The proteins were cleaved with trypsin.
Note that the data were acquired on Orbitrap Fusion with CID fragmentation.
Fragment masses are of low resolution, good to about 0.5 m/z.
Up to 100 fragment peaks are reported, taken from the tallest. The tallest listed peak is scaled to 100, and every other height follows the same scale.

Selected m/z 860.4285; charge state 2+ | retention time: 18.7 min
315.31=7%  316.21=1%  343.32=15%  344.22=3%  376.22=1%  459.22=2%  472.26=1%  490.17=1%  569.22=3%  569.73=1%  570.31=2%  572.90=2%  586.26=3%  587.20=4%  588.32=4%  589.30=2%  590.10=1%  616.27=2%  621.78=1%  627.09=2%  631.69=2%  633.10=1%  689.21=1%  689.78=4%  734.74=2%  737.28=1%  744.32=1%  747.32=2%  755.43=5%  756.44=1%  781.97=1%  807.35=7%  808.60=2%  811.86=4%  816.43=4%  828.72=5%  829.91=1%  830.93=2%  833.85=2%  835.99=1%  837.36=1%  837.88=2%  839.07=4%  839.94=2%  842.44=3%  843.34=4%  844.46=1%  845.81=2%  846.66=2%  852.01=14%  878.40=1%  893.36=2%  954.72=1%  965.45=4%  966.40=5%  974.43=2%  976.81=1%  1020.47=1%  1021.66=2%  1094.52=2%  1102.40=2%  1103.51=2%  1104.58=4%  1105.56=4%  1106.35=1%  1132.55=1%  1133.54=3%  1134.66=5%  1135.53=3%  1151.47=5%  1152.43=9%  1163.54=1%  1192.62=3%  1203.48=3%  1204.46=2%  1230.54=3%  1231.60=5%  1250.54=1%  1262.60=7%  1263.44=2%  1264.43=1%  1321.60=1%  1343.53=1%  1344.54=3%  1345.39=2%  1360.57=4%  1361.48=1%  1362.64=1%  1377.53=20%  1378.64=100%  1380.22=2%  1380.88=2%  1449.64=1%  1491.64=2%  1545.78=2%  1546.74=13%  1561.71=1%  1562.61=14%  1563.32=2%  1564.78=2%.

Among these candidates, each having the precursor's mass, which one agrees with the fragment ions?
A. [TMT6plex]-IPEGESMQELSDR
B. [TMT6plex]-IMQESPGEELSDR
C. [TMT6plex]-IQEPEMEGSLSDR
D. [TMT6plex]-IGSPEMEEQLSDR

[TMT6plex]-IPEGESMQELSDR, labeled A. Number of matched b and y ions: 15 for A, 7 for B, 7 for C and 11 for D.

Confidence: 99%
Assignments: 315.31 = a1, 343.32 = b1, 569.22 = b3, 755.43 = b5, 756.44 = b5 M+1, 842.44 = b6, 965.45 = y8, 1094.52 = y9, 1133.54 = y10-H2O, 1151.47 = y10, 1230.54 = b9, 1262.60 = y11-H2O, 1263.44 = y11-H2O M+1, 1360.57 = y12-NH3, 1361.48 = y12-NH3 M+1, 1377.53 = y12, 1545.78 = b12